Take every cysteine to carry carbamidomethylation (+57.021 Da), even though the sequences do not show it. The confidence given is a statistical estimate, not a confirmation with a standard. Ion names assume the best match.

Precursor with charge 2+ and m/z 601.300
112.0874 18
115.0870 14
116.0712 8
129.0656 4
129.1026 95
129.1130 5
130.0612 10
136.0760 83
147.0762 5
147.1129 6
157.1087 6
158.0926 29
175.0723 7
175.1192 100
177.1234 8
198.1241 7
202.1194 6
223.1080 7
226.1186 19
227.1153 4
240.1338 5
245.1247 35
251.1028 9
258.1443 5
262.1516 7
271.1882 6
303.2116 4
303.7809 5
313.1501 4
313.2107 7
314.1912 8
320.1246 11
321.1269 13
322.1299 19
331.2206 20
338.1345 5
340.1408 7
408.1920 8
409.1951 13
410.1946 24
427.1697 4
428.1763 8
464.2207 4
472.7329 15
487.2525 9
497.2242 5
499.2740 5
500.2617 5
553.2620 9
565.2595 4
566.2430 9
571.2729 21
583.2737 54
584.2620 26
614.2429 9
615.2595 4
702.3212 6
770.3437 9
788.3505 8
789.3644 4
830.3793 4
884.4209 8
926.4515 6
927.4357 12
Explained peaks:
112.0874  R-NH3 immonium
129.1130  R immonium
157.1087  y1-H2O
158.0926  y1-NH3
175.1192  y1
240.1338  b2-H2O
258.1443  b2
313.1501  int PQS
313.2107  y2-H2O
314.1912  y2-NH3
331.2206  y2
428.1763  int PQSD
464.2207  y8-NH3++
472.7329  y8++
499.2740  y4-H2O
500.2617  y4-NH3
553.2620  b5-NH3
614.2429  int PQSDAD
702.3212  y6-NH3
830.3793  y7-NH3
926.4515  y8-H2O
927.4357  y8-NH3
ID: [+42.0106]-SKPQSDADRR (high)
Elemental formula: C47H80N18O19; Monoisotopic mass: 1200.5847 Da; Matched intensity: 32%; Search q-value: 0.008; Source protein: Glycogen phosphorylase (Glyp, Q9XTL9); Position in protein: 2-11; Precursor neutral mass: 1200.585 Da

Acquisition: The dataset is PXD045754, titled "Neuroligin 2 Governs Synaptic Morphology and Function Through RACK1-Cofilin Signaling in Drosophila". Sample from Drosophila melanogaster. Conditions of this sample: extract: affinity pull-down. Peptides were produced with trypsin as the protease. The mass spectrometer used was Q Exactive, with HCD as the fragmentation method.